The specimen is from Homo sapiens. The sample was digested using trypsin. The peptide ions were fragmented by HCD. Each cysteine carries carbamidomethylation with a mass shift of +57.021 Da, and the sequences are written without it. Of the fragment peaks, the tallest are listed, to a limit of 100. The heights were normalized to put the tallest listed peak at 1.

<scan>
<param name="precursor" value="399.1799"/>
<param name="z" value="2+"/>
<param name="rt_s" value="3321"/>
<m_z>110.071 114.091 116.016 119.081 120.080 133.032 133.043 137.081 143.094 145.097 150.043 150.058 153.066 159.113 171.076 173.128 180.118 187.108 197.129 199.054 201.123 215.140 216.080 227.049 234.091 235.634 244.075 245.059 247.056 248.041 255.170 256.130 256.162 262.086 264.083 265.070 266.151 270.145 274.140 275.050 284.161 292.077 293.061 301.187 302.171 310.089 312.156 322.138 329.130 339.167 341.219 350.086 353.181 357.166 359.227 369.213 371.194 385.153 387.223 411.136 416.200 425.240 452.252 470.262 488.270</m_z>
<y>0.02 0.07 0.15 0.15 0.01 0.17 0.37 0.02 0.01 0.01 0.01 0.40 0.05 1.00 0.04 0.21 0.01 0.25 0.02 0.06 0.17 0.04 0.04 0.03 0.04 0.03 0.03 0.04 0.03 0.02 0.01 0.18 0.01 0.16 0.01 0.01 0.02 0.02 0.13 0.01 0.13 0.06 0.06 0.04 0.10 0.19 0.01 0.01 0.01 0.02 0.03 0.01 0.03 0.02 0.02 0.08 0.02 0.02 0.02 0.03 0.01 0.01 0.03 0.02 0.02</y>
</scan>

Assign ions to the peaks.
imm. C(cam) 133.043, y1 150.058, a2 159.113, SL-CO internal 173.128, b2 187.108, LT-H2O internal 197.129, SL internal 201.123, LT internal 215.140, TC-CO internal 234.091, TC-H2O internal 244.075, b3-H2O 256.130, TC internal 262.086, b3 274.140, SLT-H2O internal 284.161, y2-H2O 292.077, SLT internal 302.171, y2 310.089, a4 359.227, b4-H2O 369.213, b4 387.223, y3 411.136, b5-H2O 470.262, b5 488.270

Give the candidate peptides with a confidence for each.
SVSLTCM
Match probability: 95%

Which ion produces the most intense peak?
The annotation at m/z 159.113 is a2, which stands for the first 2 residues (SV), charge 1+, minus CO.

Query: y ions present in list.
y1, y2 and y3.

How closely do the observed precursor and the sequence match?
The calculated m/z is 399.1802, so the error is -0.8 ppm.

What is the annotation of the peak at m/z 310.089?
The peak at m/z 310.089 comes from y2, that is, the last 2 residues (CM), charge 1+.